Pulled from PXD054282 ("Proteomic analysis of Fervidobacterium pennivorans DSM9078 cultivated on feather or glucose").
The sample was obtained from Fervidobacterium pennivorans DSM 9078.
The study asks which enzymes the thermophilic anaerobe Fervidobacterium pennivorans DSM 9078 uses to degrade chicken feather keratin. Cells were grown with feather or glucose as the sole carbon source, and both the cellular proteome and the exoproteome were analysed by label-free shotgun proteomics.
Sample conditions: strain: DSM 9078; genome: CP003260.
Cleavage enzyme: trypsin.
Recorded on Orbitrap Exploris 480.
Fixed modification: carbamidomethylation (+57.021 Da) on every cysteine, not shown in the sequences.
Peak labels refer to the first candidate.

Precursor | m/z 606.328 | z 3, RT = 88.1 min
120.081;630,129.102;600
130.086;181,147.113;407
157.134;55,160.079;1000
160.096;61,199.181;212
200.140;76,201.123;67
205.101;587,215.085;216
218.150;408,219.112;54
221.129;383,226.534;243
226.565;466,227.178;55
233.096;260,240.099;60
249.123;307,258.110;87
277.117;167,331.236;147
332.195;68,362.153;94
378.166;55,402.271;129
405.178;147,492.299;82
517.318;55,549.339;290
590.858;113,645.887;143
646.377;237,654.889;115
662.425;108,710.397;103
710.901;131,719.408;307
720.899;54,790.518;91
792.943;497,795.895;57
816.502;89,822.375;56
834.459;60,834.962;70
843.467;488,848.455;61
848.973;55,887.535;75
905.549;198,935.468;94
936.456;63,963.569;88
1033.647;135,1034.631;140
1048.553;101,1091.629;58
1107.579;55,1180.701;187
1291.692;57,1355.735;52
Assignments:
120.081 → imm(F)
129.102 → y1-H2O+
130.086 → y1-NH3+
147.113 → y1+
200.140 → y2-H2O+
201.123 → y2-NH3+
205.101 → a2+
215.085 → b2-H2O+
218.150 → y2+
219.112 → int FA
221.129 → int TF-CO
233.096 → b2+
240.099 → int EQ-H2O
249.123 → int TF
258.110 → int EQ
277.117 → int FE
331.236 → y3+
332.195 → int IFA
362.153 → b3-H2O+
378.166 → int TFE
402.271 → y4+
405.178 → int FEQ
549.339 → y5+
590.858 → y10++
645.887 → y11-H2O++
646.377 → y11-NH3++
654.889 → y11++
662.425 → y6+
710.397 → y12-H2O++
710.901 → y12-NH3++
719.408 → y12++
790.518 → y7+
792.943 → y13++
834.459 → y14-H2O++
834.962 → y14-NH3++
843.467 → y14++
887.535 → y8-H2O+
905.549 → y8+
1033.647 → y9+
1180.701 → y10+
Rank 1: MTFEQFKDKIFALAK, probability 0.99
PTMs: none | Calculated monoisotopic mass: 1815.9593 Da | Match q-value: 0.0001 | From protein: Zn-dependent protease-like protein (Ferpe_1908, H9UEL4) | Protein's organism: Fervidobacterium pennivorans | Measured neutral mass: 1815.962 Da | Residues whose order the peaks leave open: none